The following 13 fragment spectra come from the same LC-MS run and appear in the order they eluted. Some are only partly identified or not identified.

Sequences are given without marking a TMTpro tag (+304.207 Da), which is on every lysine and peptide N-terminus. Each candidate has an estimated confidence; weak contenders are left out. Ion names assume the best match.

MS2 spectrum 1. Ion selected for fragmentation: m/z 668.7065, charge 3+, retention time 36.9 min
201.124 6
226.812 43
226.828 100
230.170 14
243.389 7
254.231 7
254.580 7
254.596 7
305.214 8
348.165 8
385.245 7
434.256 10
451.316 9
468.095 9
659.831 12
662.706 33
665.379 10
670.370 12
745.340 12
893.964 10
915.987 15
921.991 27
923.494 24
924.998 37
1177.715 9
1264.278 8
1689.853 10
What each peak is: no assignments
Candidate: unidentified
Precursor neutral mass: 2003.098 Da

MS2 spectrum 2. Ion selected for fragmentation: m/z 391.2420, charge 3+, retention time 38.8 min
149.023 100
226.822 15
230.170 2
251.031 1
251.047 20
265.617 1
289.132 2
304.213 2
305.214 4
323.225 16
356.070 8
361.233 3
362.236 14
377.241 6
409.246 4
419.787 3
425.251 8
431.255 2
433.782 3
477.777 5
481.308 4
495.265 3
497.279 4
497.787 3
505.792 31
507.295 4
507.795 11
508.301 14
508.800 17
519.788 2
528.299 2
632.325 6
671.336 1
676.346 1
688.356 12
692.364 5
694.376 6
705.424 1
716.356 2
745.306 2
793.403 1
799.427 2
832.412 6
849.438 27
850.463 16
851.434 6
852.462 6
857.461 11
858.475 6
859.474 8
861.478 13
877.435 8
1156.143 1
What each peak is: no assignments
Candidate: no reliable match
Precursor neutral mass: 1170.704 Da

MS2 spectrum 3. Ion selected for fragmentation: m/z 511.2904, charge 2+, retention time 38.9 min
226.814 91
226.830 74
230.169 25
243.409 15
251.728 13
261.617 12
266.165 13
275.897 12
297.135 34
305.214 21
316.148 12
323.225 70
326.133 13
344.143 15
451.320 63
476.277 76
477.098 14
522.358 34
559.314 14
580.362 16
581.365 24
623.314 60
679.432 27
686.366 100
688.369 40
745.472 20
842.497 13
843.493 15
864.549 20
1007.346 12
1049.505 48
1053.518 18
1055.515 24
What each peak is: no assignments
Candidate: no reliable match
Precursor neutral mass: 1020.566 Da

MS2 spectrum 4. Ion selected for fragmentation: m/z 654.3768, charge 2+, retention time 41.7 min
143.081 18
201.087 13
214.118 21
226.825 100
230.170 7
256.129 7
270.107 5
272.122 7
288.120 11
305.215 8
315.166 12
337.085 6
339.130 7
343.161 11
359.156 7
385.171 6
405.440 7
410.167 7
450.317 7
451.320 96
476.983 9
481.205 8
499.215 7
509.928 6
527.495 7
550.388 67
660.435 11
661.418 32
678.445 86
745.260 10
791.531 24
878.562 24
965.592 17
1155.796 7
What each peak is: no assignments
Candidate: not identified
Precursor neutral mass: 1306.739 Da

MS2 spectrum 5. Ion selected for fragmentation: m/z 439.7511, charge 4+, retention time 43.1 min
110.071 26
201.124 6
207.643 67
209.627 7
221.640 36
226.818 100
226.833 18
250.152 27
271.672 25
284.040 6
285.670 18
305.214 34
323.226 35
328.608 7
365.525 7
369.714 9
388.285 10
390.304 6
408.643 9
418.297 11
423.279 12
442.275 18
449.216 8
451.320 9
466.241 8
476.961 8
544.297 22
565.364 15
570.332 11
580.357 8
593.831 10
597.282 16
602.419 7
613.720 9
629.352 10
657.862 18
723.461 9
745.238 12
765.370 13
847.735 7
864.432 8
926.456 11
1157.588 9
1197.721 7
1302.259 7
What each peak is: y1 +K = 451.320; y7++ = 593.831; y8++ +Q = 657.862; b1 +H = 442.275; b1++ = 221.640; b2 +Q = 570.332; b2++ = 285.670; H immonium = 110.071; tag ion = 305.214
Candidate: HQREAMTFK - outside chance, 30%
Precursor neutral mass: 1754.975 Da

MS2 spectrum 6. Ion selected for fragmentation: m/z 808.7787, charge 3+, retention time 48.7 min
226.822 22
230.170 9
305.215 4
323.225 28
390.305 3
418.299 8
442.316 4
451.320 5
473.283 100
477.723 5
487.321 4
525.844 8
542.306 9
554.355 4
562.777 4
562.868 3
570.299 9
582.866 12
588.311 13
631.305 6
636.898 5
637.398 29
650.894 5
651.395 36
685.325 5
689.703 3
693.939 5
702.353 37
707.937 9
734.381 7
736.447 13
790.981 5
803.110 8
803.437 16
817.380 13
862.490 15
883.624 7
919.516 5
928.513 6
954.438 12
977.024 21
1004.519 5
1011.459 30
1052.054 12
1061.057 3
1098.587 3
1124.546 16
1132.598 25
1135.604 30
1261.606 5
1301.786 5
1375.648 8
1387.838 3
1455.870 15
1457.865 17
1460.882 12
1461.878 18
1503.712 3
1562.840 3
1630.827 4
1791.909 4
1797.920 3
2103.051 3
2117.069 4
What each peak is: no assignments
Candidate: no reliable match
Precursor neutral mass: 2423.314 Da

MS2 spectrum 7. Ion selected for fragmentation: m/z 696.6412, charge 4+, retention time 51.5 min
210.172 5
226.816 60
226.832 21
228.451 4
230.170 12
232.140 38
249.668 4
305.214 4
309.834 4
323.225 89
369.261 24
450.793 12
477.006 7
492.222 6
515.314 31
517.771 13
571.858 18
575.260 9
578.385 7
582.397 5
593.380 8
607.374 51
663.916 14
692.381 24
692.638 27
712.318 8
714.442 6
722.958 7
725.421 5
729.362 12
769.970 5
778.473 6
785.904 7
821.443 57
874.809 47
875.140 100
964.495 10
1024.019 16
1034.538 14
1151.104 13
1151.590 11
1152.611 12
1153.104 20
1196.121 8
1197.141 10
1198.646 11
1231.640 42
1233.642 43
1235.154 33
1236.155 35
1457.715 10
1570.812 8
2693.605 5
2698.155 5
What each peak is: no assignments
Candidate: not identified
Precursor neutral mass: 2782.536 Da

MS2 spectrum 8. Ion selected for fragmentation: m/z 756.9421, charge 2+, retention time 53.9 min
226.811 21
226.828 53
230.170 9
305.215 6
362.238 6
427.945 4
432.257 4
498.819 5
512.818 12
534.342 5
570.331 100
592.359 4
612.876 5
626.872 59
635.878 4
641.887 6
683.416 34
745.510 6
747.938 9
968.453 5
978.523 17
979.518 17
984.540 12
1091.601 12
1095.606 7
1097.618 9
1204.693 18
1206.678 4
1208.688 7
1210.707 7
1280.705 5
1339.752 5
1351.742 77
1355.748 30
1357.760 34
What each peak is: no assignments
Candidate: not identified
Precursor neutral mass: 1511.870 Da

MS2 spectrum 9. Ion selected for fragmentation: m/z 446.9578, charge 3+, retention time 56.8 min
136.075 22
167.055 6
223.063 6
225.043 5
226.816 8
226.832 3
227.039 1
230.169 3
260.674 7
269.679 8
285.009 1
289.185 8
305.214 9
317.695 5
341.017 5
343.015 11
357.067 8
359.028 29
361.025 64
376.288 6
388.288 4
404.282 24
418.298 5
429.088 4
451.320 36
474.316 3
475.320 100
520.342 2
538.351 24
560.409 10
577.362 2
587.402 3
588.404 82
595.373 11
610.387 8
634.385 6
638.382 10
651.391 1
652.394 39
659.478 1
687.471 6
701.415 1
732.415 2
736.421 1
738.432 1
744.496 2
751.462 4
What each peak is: y1 +K = 451.320; y2 +S = 538.351; y2++ = 269.679; y3 +N = 652.394; y4 +V = 751.462; b1 +L = 418.298; b2 +G = 475.320; b3 +L = 588.404; b4 +V = 687.471; y2-H2O = 520.342; y2-H2O++ = 260.674; y3-H2O = 634.385; y3-H2O++ = 317.695; a3 = 560.409; a4 = 659.478; tag ion = 305.214
Candidate: LGLVNSK - uncertain, 50%; else LGLNVSK - outside chance, 5%
Two adjacent residues could be the other way round.
Precursor neutral mass: 1337.852 Da

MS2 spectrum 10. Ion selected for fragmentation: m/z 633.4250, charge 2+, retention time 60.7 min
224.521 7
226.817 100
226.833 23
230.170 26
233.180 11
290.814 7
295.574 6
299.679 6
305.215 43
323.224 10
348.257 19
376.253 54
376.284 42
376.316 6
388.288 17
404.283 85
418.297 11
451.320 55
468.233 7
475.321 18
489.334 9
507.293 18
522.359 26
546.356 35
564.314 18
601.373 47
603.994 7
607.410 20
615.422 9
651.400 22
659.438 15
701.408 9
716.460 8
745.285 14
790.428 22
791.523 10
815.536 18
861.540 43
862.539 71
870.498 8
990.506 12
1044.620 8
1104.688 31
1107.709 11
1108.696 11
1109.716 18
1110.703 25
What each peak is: no assignments
Candidate: unidentified
Precursor neutral mass: 1264.835 Da

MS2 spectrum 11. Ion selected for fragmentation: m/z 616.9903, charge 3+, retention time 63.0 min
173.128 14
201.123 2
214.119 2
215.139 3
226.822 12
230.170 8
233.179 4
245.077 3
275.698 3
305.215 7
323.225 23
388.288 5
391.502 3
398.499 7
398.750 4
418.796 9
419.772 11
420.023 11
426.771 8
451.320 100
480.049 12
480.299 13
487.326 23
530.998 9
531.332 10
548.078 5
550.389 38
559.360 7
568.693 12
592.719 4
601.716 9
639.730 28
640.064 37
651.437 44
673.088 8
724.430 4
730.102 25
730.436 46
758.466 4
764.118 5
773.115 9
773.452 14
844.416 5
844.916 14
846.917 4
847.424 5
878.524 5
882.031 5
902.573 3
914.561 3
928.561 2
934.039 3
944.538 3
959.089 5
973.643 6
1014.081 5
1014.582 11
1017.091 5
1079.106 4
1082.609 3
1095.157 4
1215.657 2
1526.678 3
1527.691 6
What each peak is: no assignments
Candidate: no confident match
Precursor neutral mass: 1847.949 Da

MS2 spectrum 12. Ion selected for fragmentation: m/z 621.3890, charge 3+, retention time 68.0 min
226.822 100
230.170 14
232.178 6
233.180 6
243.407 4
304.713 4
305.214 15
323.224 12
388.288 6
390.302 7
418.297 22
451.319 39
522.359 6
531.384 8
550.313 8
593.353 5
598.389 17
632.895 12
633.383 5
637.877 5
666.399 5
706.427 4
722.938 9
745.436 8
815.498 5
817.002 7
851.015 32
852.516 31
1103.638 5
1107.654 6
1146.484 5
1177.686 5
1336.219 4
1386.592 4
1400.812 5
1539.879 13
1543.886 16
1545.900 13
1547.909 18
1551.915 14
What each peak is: y1 +K = 451.319; y2 +F = 598.389; y5++ +KED = 637.877; y6++ +G = 666.399; y7++ +L = 722.938; b1 +L = 418.297; b2 +L = 531.384; b6++ = 632.895; b7++ +F = 706.427; a1 = 390.302; tag ion = 305.214
Candidate: LLGKEDFK - favoured, 80%
Precursor neutral mass: 1861.145 Da

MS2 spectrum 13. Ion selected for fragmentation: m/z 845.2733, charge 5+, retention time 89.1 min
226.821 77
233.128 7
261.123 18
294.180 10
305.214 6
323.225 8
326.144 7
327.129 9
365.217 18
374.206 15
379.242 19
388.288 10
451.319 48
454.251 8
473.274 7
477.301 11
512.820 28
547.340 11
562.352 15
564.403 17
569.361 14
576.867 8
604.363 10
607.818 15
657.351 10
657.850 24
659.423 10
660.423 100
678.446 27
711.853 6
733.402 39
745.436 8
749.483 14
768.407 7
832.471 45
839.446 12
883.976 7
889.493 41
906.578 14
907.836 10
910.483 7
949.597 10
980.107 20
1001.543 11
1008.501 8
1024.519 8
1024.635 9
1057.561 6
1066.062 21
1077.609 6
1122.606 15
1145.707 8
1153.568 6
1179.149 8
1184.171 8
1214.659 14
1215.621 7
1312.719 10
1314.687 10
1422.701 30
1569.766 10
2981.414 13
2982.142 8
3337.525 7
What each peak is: no assignments
Candidate: none found
Precursor neutral mass: 4221.330 Da
Several fragments fit a peptide of similar m/z: ELLPPVALLEKFPATENAANTVAHAR (4+, m/z 845.98): y4 = 454.251; b2 = 547.340; b3 = 660.423; y7 = 768.407; y8 = 839.446; y9 = 910.483; b7 = 1024.635; y11 = 1153.568; y14 = 1422.701

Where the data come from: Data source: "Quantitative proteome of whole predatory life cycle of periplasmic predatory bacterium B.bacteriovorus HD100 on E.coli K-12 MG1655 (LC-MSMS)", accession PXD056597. This one is from Bdellovibrio bacteriovorus HD100. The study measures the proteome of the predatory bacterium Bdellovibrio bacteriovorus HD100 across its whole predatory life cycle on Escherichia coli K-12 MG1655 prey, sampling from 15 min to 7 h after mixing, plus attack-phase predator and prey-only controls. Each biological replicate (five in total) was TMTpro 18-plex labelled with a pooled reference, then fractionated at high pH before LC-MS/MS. Sample details: strain: HD100 and K-12 MG1655; material: cell pellet; genotype: wild type; medium: Ca/HEPES buffer. The protease here was trypsin. Analysis was carried out on Orbitrap Fusion Lumos.